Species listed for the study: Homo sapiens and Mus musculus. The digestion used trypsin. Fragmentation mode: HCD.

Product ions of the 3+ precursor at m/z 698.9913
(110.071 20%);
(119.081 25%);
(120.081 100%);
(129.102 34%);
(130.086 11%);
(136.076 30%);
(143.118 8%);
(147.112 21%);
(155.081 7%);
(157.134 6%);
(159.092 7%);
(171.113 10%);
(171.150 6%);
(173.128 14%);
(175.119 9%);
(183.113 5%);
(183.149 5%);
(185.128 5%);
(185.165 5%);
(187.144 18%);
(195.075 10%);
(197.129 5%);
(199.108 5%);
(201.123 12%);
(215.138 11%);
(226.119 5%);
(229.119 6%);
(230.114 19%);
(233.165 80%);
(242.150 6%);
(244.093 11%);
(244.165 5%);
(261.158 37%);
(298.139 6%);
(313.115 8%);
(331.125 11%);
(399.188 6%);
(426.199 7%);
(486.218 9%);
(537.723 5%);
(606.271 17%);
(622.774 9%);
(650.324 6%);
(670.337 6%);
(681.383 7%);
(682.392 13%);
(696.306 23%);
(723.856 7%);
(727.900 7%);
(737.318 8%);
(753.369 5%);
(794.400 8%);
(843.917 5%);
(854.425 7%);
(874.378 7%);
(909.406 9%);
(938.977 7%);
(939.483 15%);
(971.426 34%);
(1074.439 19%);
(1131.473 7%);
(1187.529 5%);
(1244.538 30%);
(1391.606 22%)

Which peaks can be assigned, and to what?
147.112 y1+ | 606.271 y5+ | 737.318 y6+ | 874.378 y7+ | 971.426 y8+ | 486.218 y8++ | 1074.439 y9+ | 537.723 y9++ | 1187.529 y10+ | 1244.538 y11+ | 622.774 y11++ | 1391.606 y12+ | 696.306 y12++ | 261.158 b2+ | 129.102 y1-H2O+ | 130.086 y1-NH3+ | 909.406 b16-NH3++ | 233.165 a2+ | 143.118 GL-CO internal | 171.113 GL internal | 173.128 SI-CO internal | 183.113 SI-H2O internal | 201.123 SI internal | 242.150 IQ internal | 244.093 QD internal | 313.115 QDS-H2O internal | 331.125 QDS internal | 110.071 H immonium | 120.081 F immonium

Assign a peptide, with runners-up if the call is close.
#1 FIQDSIFGLCPHMTEDNK - firm, 99%

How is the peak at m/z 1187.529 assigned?
m/z 1187.529 is due to y10+, that is, the last 10 residues (LCPHMTEDNK), charge 1+.

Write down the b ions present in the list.
b2.

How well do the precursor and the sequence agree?
The deviation from the calculated m/z of 698.9923 is -1.4 ppm.

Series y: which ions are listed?
y1, y5, y6, y7, y8, y9, y10, y11 and y12.